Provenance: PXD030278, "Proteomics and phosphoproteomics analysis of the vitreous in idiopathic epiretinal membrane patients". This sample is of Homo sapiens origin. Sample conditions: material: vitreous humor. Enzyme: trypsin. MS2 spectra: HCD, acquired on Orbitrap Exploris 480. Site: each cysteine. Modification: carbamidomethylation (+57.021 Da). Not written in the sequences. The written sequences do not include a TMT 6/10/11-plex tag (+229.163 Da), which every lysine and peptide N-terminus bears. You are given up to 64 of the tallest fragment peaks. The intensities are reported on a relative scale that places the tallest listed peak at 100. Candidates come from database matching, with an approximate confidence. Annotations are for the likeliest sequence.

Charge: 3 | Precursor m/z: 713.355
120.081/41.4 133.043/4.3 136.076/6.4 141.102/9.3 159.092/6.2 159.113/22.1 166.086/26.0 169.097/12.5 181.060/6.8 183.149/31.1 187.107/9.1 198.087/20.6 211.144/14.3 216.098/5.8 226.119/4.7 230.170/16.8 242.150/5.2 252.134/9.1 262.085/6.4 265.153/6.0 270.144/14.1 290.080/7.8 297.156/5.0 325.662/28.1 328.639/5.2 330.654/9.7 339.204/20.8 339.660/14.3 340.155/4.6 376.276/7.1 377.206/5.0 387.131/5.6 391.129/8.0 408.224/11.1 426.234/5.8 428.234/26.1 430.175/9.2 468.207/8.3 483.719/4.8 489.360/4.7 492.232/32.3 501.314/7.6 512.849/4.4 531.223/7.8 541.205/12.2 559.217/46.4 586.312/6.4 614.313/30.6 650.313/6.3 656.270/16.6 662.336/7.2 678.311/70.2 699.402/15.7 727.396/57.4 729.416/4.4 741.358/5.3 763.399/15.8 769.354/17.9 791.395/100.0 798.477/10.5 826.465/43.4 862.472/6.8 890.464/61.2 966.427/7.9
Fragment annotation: 166.09 [y1], 265.15 [y2], 377.21 [b1], 492.23 [b2], 678.31 [b3], 791.40 [b4], 890.46 [b5], 428.23 [b2-CH4SO], 614.31 [b3-CH4SO], 727.40 [b4-CH4SO], 826.47 [b5-CH4SO], 650.31 [a3], 763.40 [a4], 862.47 [a5], 252.13 [PAT-H2O internal], 270.14 [PAT internal], 339.20 [PIQ internal], 387.13 [CEP internal], 391.13 [TCE internal], 426.23 [PIQS internal], 430.18 [PATC internal], 559.22 [PATCE internal], 656.27 [PATCEP internal], 120.08 [immonium F], 133.04 [immonium C(cam)], 159.09 [immonium W], 230.17 [whole tag]
Candidates, best first:
- M[Oxidation]DWLVPATCEPIQSVF: 0.90
Modifications: oxidation on M1; Elemental formula: C94[13C]4H149N20[15N]O28S2; Calculated mass: 2137.0427 Da; Bond coverage: 7 of 15; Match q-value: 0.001; Protein's organism: Homo sapiens; Precursor neutral mass: 2137.043 Da; Termini: one end was not made by the enzyme; Order not shown by the fragments: P6-S14